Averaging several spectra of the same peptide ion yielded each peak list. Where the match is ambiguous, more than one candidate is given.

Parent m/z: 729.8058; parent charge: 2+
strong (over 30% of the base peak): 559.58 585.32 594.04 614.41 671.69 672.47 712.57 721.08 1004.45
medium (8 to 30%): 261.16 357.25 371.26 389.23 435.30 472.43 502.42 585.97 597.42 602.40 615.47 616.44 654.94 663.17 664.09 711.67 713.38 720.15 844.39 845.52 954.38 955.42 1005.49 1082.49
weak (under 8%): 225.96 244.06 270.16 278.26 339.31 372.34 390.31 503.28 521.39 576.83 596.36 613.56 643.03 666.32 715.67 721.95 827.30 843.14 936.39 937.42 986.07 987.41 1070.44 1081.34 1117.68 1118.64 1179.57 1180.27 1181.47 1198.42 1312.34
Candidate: SSS(ph)LC(cam)NNNIQNK [likely, 70%]; alternatively SS(ph)SLC(cam)NNNIQNK [long shot, 15%]; alternatively S(ph)SSLC(cam)NNNIQNK [long shot, 15%]
Fragment annotation (best match): 244.06 = b3-H3PO4+; 261.16 = y2+; 357.25 = b4-H3PO4+; 371.26 = y3-H2O+; 389.23 = y3+; 390.31 = y3+ 13C; 502.42 = y4+; 503.28 = y4+ 13C; 559.58 = y9++; 594.04 = y10-H3PO4++; 616.44 = y5+; 643.03 = y10++; 721.08 = parent-H2O++; 843.14 = b7+; 844.39 = y7+; 845.52 = y7+ 13C; 987.41 = y8-NH3+; 1004.45 = y8+; 1005.49 = y8+ 13C; 1070.44 = b9+; 1117.68 = y9+; 1118.64 = y9+ 13C; 1181.47 = b10-NH3+; 1198.42 = b10+

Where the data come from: The sample under study is from Plasmodium falciparum. Precursors were fragmented using CID. MS2 resolution: low (0.5 m/z tolerance).